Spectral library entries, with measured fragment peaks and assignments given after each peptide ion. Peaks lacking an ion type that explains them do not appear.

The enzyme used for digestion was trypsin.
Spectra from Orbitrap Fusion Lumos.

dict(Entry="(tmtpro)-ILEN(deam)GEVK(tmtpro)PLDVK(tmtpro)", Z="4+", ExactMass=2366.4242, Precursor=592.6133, masses=[183.15,187.07,211.14,227.07,245.08,284.09,302.10,305.21,326.17,358.16,390.30,418.30,425.24,438.28,451.32,531.38,532.38,550.39,632.43,654.43,660.42,665.41,703.96,718.44,746.95,758.47,775.45,778.50,832.47,854.51,857.54,875.55,933.52,943.50,961.51,1060.58], heights=[26.8,12.7,13.8,2.7,5.0,5.8,12.5,83.8,39.2,8.9,13.6,69.0,6.4,40.1,82.4,66.3,31.5,58.2,4.1,41.5,45.6,83.8,11.7,10.9,95.7,8.1,42.1,24.2,44.4,3.1,6.4,88.5,10.4,12.3,100.0,10.3], ion=["PL-CO internal","GE internal","PL internal","EN(deam)-H2O internal","EN(deam) internal","EN(deam)G-H2O internal","EN(deam)G internal","whole tag","PLD internal","LEN(deam) internal","a(1)","b(1)","PLDV internal","y(5) 2+","y(1)","b(2)","y(2)-H2O","y(2)","a(3)","y(6) 2+","b(3)","y(3)","y(7) 2+","GEVK(tmtpro) internal","b(8) 2+","EVK(tmtpro)P internal","b(4)","y(4)","b(5)","y(10) 2+","y(5)-H2O","y(5)","a(6)","b(6)-H2O","b(6)","b(7)"])
ID confidence: 0.99

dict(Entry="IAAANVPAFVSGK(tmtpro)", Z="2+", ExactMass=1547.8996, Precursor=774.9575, masses=[256.16,257.12,285.16,305.21,316.17,327.20,328.16,356.19,382.21,424.22,441.24,451.32,505.30,508.34,512.32,523.29,540.31,595.37,694.44,765.95,766.44,841.51,912.54,1009.60], heights=[9.7,8.8,5.8,10.2,10.0,5.7,9.7,11.0,6.1,10.2,11.5,15.9,5.3,19.9,4.0,6.4,10.7,46.5,22.4,4.6,11.0,11.8,7.8,100.0], ion=["b(3)","AAN internal","ANV internal","whole tag","PAF internal","b(4)","AAAN internal","AANV internal","ANVP internal","b(5)-NH3","b(5)","y(1)","y(7) 2+","y(2)","a(6)","b(6)-NH3","b(6)","y(3)","y(4)","p-H2O 2+","p-NH3 2+","y(5)","y(6)","y(7)"])
ID confidence: 0.99

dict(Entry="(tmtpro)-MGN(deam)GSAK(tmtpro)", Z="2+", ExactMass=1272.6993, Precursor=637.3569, masses=[305.21,408.26,436.25,451.32,522.36,608.30,609.39,628.35,665.32,666.41,752.35,781.44,805.38,823.39,838.46], heights=[32.1,20.8,49.5,64.5,34.3,100.0,7.7,11.7,9.1,95.3,25.3,11.3,9.3,25.1,47.9], ion=["whole tag","a(1)","b(1)","y(1)","y(2)","b(3)","y(3)","p-H2O 2+","b(4)","y(4)","b(5)","y(5)","b(6)-H2O","b(6)","y(6)"])
ID confidence: 0.99

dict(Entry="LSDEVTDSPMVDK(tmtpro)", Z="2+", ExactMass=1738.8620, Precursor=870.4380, masses=[183.11,201.12,203.07,245.08,298.14,304.11,305.21,316.15,332.11,344.14,417.20,427.18,431.18,445.19,451.32,566.35,665.42,796.46,893.51,980.54,981.54,1095.57,1196.62], heights=[9.2,14.8,14.7,24.2,11.4,12.2,10.2,25.1,46.4,9.1,13.7,9.1,23.7,45.2,63.2,58.8,29.8,16.7,100.0,29.0,31.3,10.9,23.3], ion=["b(2)-H2O","b(2)","SD internal","DE internal","b(3)-H2O","TDS internal","whole tag","b(3)","SDE internal","DEV internal","a(4)","b(4)-H2O","SDEV internal","b(4)","y(1)","y(2)","y(3)","y(4)","y(5)","y(6)","y(6) isotope","y(7)","y(8)"])
ID confidence: 0.99